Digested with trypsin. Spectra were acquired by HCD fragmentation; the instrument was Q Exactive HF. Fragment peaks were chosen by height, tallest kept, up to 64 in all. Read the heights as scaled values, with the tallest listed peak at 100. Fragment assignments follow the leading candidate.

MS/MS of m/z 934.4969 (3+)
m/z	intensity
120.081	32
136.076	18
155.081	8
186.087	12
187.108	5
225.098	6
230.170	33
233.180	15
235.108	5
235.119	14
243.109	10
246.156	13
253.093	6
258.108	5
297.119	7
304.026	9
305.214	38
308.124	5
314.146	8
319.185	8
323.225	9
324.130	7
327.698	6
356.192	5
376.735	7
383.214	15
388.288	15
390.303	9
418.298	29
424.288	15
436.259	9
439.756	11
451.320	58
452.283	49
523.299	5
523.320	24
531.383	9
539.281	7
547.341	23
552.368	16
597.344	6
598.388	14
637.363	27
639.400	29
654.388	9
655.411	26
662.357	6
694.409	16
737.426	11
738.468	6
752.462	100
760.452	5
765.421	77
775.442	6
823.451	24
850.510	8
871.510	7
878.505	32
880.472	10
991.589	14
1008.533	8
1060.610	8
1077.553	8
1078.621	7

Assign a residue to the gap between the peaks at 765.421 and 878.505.
The interval measures 113.084 and matches leucine or isoleucine (L/I), residue mass 113.084.

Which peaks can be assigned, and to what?
752.462 → y4+
765.421 → b4+
451.320 → y1+
452.283 → b1+
305.214 → cleaved tag
878.505 → b5+
120.081 → Imm-F
637.363 → b3+
655.411 → y3+
523.320 → b2+
136.076 → Imm-Y
424.288 → a1+
598.388 → y2+
991.589 → b6+
235.119 → HP internal
186.087 → AN internal
737.426 → a4+
243.109 → NQ internal
155.081 → PG internal
850.510 → a5+
1060.610 → b7-H2O+
314.146 → ANQ internal
324.130 → ADH internal
1078.621 → b7+
376.735 → y4++
225.098 → DH-CO internal
253.093 → DH internal
308.124 → SYG internal
258.108 → GAE internal
356.192 → NQI internal

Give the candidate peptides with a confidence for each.
(tmtpro)-FANQILSYGAELDADHPGFK(tmtpro)
Probability correct: 0.99

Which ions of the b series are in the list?
b1, b2, b3, b4, b5, b6 and b7.

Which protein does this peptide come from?
Phenylalanine-4-hydroxylase (Pah, P04176), residues 131 to 150.

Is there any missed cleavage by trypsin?
No missed sites.

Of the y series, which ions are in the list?
y1, y2, y3 and y4.